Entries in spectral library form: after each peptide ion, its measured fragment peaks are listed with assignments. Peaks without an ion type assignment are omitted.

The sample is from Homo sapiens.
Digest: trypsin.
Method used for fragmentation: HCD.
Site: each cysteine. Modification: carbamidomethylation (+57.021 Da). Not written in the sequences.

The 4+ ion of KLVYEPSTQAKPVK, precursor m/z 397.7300
* 129.102:69 <y1-H2O+>
* 130.086:24 <y1-NH3+>
* 136.076:100 <Imm-Y>
* 147.112:35 <y1+>
* 157.097:20 <internal PS-CO>
* 167.081:8 <internal PS-H2O>
* 169.133:15 <internal PV-CO>
* 185.092:15 <internal PS>
* 197.128:11 <internal PV>
* 200.139:10 <internal AK>
* 224.175:12 <b2-H2O+>
* 225.159:11 <b2-NH3+>
* 230.113:10 <internal TQ>
* 235.144:12 <internal VY-CO>
* 242.185:10 <b2+>
* 246.181:7 <y2+>
* 263.138:7 <internal VY>
* 293.113:14 <internal YE>
* 313.260:7 <a3+>
* 319.190:33 <y9+++>
* 323.244:45 <b3-H2O+>
* 324.228:10 <b3-NH3+>
* 325.223:15 <y3-H2O+>
* 341.254:42 <b3+>
* 343.233:58 <y3+>
* 386.241:9 <y7++>
* 388.180:7 <internal STQA>
* 429.755:20 <y8++>
* 469.277:8 <y9-H2O++>
* 471.328:13 <y4+>
* 476.322:13 <a4+>
* 478.281:35 <y9++>
* 485.234:7 <internal PSTQA>
* 486.306:20 <b4-H2O+>
* 504.317:93 <b4+>
* 533.796:9 <y10-H2O++>
* 542.365:26 <y5+>
* 613.329:8 <internal PSTQAK>
* 633.356:10 <b5+>
* 653.398:12 <y6-NH3+>
* 670.421:10 <y6+>
* 771.472:18 <y7+>
* 858.505:18 <y8+>
Probability correct: 0.90